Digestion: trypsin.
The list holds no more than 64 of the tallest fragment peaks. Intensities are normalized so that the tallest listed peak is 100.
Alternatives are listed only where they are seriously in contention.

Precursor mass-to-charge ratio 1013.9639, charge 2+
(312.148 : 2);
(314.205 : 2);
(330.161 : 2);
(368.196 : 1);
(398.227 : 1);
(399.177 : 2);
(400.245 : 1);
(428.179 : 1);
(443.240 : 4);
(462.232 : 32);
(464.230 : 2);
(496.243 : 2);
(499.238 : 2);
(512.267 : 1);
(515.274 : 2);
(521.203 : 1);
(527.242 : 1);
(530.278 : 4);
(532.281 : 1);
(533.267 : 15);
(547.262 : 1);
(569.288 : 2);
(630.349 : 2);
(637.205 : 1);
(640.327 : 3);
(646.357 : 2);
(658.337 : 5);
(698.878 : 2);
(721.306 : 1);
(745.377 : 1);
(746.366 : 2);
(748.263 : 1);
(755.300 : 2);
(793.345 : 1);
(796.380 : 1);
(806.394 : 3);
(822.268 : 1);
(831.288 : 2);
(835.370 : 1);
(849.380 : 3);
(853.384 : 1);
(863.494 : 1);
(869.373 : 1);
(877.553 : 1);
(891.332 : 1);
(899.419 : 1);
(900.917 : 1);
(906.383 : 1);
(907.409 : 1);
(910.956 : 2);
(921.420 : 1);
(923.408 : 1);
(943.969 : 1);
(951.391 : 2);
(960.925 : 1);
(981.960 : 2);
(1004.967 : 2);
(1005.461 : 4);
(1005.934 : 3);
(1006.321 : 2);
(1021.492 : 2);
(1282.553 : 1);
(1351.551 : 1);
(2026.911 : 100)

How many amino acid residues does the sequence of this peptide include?
The peptide is 19 residues long.

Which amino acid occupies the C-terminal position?
Lysine [K].

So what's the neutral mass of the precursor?
Take the m/z, subtract 1.00728, multiply what remains by 2, and you get 2025.913 Da.

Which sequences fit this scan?
ETVISGASC[+57.0215]TTNC[+57.0215]LAPM[+15.9949]AK
Probability correct: 98%

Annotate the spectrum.
parent+ (2026.911), y4+ (462.232), y5+ (533.267), b7+ (658.337), parent-NH3++ (1005.461), b4+ (443.240), b5+ (530.278), y16++ (849.380), b7-H2O+ (640.327), y7+ (806.394), parent-CH4SO++ (981.960), b3+ (330.161), b3-H2O+ (312.148), y9+ (1021.492), parent-H2O++ (1004.967), b6-H2O+ (569.288), internal TVI (314.205), y6+ (646.357), b5-H2O+ (512.267), b8+ (745.377), y11+ (1282.553), y12-H2O+ (1351.551)

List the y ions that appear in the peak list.
y4, y5, y6, y7, y9, y11 and y16.

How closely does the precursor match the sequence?
The error is -1.8 ppm relative to the theoretical m/z of 1013.9658.

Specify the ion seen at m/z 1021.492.
The ion y9+ accounts for m/z 1021.492: the last 9 residues (TNCLAPMAK), charge 1+.

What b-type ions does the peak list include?
b3, b4, b5, b7 and b8.